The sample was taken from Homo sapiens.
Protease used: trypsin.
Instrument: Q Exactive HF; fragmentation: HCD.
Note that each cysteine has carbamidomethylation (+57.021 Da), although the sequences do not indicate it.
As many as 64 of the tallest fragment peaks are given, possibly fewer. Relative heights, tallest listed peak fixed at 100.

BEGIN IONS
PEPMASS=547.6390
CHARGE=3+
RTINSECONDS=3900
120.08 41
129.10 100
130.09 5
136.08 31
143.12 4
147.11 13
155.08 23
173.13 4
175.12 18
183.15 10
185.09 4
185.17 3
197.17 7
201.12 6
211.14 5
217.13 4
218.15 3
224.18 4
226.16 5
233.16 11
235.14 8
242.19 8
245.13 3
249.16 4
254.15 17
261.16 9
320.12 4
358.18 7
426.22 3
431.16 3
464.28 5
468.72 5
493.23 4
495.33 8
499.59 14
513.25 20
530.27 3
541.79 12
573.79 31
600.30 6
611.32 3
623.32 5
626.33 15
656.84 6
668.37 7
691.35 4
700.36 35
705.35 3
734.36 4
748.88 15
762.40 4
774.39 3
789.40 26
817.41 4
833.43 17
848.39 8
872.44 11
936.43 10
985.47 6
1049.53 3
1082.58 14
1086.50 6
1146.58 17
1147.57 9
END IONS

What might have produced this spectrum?
KIPGVPIM(ox)YISNHR
Confidence: confident, 99%

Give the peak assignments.
  136.08 imm(Y)
  175.12 y1
  224.18 b2-18
  242.19 b2
  254.15 internal PGV
  358.18 internal PIM(ox)
  426.22 y3
  464.28 internal PGVPI
  468.72 y7^2
  495.33 b5
  513.25 y4
  541.79 y9-64^2
  573.79 y9^2
  611.32 internal PGVPIM(ox)
  623.32 y10^2
  626.33 y5
  668.37 y12-64^2
  691.35 y12-18^2
  700.36 y12^2
  789.40 y6
  872.44 y7-64
  936.43 y7
  1049.53 y8
  1082.58 y9-64
  1146.58 y9

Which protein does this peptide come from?
rRNA-processing protein FCF1 homolog (FCF1, Q9Y324), residues 170 to 183.

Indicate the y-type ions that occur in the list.
y1, y3, y4, y5, y6, y7, y8, y9, y10 and y12.

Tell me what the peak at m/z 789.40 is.
Ion: y6. m/z: 789.40. Corresponds to the last 6 residues (YISNHR), charge 1+.

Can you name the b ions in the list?
b2 and b5.